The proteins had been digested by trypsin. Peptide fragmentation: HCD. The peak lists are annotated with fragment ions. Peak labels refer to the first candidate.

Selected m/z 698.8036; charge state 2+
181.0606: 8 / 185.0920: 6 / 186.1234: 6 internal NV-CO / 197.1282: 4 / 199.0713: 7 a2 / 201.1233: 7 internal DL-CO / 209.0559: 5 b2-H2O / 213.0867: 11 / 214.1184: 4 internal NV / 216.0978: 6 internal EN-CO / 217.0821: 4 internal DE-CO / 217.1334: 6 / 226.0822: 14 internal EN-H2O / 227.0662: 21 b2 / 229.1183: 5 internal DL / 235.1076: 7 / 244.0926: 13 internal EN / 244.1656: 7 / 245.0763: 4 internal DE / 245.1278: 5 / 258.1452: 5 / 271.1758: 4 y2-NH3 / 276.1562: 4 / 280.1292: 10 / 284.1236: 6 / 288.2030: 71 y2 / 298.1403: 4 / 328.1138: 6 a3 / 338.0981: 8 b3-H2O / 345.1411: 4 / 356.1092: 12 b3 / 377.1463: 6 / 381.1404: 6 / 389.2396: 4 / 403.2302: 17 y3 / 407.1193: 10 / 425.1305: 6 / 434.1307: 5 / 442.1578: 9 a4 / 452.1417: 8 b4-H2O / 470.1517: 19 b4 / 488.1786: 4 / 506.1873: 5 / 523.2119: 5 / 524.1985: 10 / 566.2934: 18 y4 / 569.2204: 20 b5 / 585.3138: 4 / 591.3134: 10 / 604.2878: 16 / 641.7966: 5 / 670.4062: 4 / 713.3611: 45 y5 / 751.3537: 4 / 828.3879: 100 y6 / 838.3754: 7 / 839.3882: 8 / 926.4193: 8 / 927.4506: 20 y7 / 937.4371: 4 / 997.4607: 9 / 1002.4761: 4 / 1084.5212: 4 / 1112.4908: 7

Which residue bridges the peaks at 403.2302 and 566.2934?
Observed difference: 163.0632. Matching residue: tyrosine (Y). Residue mass: 163.0633.

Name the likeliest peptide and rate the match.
{"(-17.03)-QDENVDFYDLR": "99%"}

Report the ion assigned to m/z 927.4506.
You are looking at y7 at m/z 927.4506, which corresponds to the last 7 residues (VDFYDLR), charge 1+.

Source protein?
Phenylalanine--tRNA ligase beta subunit (pheT, Q8KEF9), residues 617 to 627.

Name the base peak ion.
It is y6 at m/z 828.3879: the last 6 residues (DFYDLR), charge 1+.